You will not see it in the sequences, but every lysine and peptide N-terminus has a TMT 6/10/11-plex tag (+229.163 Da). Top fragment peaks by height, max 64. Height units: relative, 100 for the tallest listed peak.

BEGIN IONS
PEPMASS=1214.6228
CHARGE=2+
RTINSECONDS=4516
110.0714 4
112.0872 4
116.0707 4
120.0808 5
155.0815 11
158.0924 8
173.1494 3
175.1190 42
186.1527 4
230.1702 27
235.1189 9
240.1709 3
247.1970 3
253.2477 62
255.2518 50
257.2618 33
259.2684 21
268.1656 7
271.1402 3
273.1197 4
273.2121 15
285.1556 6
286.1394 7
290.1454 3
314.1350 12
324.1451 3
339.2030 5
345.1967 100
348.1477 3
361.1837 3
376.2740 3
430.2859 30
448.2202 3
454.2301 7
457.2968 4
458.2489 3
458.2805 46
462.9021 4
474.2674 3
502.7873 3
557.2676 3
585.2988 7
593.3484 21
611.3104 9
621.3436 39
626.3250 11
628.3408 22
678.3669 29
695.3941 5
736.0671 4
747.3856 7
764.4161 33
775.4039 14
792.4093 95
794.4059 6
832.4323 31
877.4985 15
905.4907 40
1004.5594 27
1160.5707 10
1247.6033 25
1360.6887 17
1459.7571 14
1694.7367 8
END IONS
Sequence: DLYGNIVLSGGSTM(+15.99)FPGIADR
Confidence: 0.99
Modified residues: oxidation on M14
Calculated monoisotopic mass: 2427.2307 Da
Bonds covered: 13 of 20
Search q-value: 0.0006
Residues whose order the peaks leave open: L8-M14, P16-G17
Assignments: b1 345.1967, b5 792.4093, b2 458.2805, y1 175.1190, b6 905.4907, b3 621.3436, a5 764.4161, a2 430.2859, b4 678.3669, b7 1004.5594, intact tag 230.1702, y13-CH4SO 1247.6033, y6 628.3408, a3 593.3484, y14-CH4SO 1360.6887, a6 877.4985, y7 775.4039, y15-CH4SO 1459.7571, internal-PG 155.0815, y12-CH4SO 1160.5707, y6-NH3 611.3104, y1-NH3 158.0924, internal-PGIAD 454.2301, internal-PGI 268.1656, internal-GNI 285.1556, F immonium 120.0808, internal-PGIA 339.2030, R-NH3 immonium 112.0872, y2-NH3 273.1197, y2 290.1454, y3 361.1837, y4 474.2674, internal-LYGN 448.2202

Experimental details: Organism: Lathyrus oleraceus subsp. oleraceus. Sample details: material: seed protein isolate. Enzymatic digestion was performed using trypsin. Source instrument: Q Exactive.